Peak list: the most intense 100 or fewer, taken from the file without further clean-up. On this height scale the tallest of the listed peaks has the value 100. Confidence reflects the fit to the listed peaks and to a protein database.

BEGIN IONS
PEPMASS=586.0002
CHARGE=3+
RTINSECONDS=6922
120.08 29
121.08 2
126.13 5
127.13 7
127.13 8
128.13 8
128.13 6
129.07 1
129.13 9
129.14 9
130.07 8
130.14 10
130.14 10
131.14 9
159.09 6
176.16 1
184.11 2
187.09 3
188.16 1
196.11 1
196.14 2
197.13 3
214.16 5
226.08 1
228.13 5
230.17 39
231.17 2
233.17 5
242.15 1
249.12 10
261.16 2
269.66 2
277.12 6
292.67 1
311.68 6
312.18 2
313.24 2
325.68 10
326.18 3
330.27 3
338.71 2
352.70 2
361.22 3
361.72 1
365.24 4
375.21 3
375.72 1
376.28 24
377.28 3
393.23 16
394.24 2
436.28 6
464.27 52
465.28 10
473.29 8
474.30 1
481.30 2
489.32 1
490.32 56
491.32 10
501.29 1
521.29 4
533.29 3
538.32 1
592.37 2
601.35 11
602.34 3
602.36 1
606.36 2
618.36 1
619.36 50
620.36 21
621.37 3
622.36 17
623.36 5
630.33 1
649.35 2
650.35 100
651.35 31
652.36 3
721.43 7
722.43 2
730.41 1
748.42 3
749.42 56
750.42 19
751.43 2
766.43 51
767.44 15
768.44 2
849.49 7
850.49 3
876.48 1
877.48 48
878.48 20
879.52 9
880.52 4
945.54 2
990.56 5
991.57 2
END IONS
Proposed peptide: (+229.16)-YAWVQIFENK(+229.16)
Probability correct: 99%
Competing matches: none found
Modified residues: a TMT 6/10/11-plex tag on the N-terminus and a TMT 6/10/11-plex tag on K10
Formula: C79[13C]8H128N16[15N]2O20
Error: +1.5 ppm
Backbone bonds with an ion: 9 of 9
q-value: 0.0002
Source protein: Probable galactose-1-phosphate uridylyltransferase (Galt, Q9VMA2)
Precursor neutral mass: 1754.979 Da
Order not fixed by the main ion series: none
Matched peaks: imm(F) (120.08) | imm(F) iso1 (121.08) | reporter ion (126.13) | reporter ion (127.13) | reporter ion (127.13) | reporter ion (128.13) | reporter ion (128.13) | reporter ion (129.13) | reporter ion (129.14) | reporter ion (130.14) | reporter ion (130.14) | reporter ion (131.14) | imm(W) (159.09) | internal QI-CO (214.16) | internal VQ (228.13) | intact tag (230.17) | intact tag iso1 (231.17) | internal IF-CO (233.17) | internal QI (242.15) | internal FE-CO (249.12) | internal IF (261.16) | internal FE (277.12) | a1 (365.24) | y1 (376.28) | y1 iso1 (377.28) | b1 (393.23) | b1 iso1 (394.24) | a2 (436.28) | b2 (464.27) | b2 iso1 (465.28) | y2-NH3 (473.29) | y2-NH3 iso1 (474.30) | y2 (490.32) | y2 iso1 (491.32) | y3-H2O (601.35) | y3-NH3 (602.34) | y3-H2O iso1 (602.36) | y3 (619.36) | y3 iso1 (620.36) | y3 iso2 (621.37) | a3 (622.36) | a3 iso1 (623.36) | b3 (650.35) | b3 iso1 (651.35) | b3 iso2 (652.36) | a4 (721.43) | a4 iso1 (722.43) | y4-H2O (748.42) | b4 (749.42) | b4 iso1 (750.42) | b4 iso2 (751.43) | y4 (766.43) | y4 iso1 (767.44) | y4 iso2 (768.44) | a5 (849.49) | a5 iso1 (850.49) | b5 (877.48) | b5 iso1 (878.48) | y5 (879.52) | y5 iso1 (880.52) | b6 (990.56) | b6 iso1 (991.57)

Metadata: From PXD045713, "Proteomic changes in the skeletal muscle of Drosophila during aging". The biological source of the sample is Drosophila melanogaster. Conditions of this sample: run type: fraction series; strain: w1118; material: thorax (skeletal muscle), male; mixed conditions: age 1 week and 8 weeks; fraction: 15. Protease: trypsin. Acquired on Orbitrap Fusion with HCD.